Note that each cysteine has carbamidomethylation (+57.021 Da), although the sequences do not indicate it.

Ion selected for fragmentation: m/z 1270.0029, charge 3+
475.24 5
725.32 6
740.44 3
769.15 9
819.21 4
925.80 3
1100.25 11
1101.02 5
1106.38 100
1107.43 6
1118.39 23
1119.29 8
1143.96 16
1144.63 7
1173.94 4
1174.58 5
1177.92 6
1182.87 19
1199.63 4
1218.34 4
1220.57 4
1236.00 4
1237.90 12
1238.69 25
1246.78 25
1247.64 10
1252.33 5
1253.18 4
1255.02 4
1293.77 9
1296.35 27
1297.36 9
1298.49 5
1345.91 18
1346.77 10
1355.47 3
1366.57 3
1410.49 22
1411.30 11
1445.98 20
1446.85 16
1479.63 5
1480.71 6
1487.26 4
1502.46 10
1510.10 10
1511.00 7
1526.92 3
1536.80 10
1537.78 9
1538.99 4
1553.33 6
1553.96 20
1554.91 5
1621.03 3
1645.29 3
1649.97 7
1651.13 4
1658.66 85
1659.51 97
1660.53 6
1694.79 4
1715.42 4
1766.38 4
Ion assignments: 475.24 b4-H2O, 769.15 y14²⁺, 925.80 y17²⁺, 1106.38 y31³⁺, 1118.39 b10 or y21²⁺, 1143.96 y32³⁺, 1182.87 y22²⁺, 1199.63 b11-H2O, 1237.90 y23-H2O²⁺, 1246.78 y23²⁺, 1293.77 y12, 1296.35 y24²⁺, 1345.91 y25²⁺, 1410.49 y26²⁺, 1445.98 y27²⁺, 1479.63 y13, 1510.10 y28²⁺ or b28-H2O²⁺, 1536.80 y14, 1537.78 y14 isotope, 1553.33 y29²⁺, 1658.66 y31²⁺
Candidate peptides:
1. DYTLPLSQAEVVQEGNDVTLVGWGTQVHVLLEVAK (prob. 0.90)
Backbone bonds with an ion: 13 of 34
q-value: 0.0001
Neutral mass: 3806.987 Da

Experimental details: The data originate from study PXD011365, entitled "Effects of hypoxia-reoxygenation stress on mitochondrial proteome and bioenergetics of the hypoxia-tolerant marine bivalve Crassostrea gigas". Origin (species): Magallana gigas. Experimental condition: material: gill mitochondria; extract: phosphoprotein-enriched mitochondrial proteins. Protein digestion was performed with trypsin. Expect fragment mass errors of up to 0.5 m/z.